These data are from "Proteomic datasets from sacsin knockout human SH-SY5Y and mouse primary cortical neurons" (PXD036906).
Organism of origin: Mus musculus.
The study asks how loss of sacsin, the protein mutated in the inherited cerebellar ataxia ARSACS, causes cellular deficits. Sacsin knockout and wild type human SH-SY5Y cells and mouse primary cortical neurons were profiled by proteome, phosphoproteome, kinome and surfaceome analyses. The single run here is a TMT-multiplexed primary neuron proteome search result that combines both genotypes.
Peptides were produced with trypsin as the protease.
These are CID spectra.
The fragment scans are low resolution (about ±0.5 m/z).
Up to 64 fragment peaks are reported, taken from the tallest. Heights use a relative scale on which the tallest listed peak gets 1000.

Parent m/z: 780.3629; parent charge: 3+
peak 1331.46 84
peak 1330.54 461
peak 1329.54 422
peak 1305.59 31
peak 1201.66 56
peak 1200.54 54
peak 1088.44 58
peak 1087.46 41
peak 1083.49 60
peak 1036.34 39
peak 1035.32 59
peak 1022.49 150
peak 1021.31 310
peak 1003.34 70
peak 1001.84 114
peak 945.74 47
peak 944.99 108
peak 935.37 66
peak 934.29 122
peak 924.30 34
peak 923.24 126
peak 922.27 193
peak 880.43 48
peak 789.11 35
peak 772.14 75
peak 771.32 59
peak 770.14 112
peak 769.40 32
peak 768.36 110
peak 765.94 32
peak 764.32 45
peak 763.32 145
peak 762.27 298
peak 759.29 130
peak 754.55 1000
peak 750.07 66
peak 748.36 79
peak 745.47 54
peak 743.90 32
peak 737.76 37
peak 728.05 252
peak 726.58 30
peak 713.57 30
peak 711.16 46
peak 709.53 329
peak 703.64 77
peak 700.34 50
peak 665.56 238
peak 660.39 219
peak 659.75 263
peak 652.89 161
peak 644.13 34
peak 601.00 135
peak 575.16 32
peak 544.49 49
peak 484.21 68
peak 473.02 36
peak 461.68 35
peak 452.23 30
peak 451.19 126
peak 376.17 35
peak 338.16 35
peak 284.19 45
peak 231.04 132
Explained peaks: {"b_11²⁺": 709.53, "b_7": 1021.31, "y_6": 762.27, "y_11²⁺": 659.75, "y_7": 922.27, "b_10²⁺": 652.89, "b_7 13C": 1022.49, "y_6 13C": 763.32, "y_13-NH3²⁺ or y_13-H2O²⁺": 759.29, "y_7 13C": 923.24, "y_3": 451.19, "b_6": 934.29, "b_16²⁺": 1001.84, "y_13²⁺": 768.36, "b_15²⁺": 944.99, "b_7-H2O": 1003.34, "b_6 13C": 935.37, "y_8": 1035.32, "b_11-H2O²⁺": 700.34, "y_8 13C": 1036.34, "y_2": 338.16, "y_7²⁺": 461.68, "y_3 13C": 452.23}
Matches:
1. [TMT6plex]-MAEDEESPGELC[Carbamidomethyl]PDVLYR (confident, 99%)
PTMs: a TMT 6/10/11-plex tag on the N-terminus and carbamidomethylation on C12
Monoisotopic mass: 2338.0660 Da
Precursor error: +0.4 ppm
Share of listed intensity explained: 40%
Organism: Mus musculus
Order not shown by the fragments: M1-E5, P8-E10, P13-V15, Y17-R18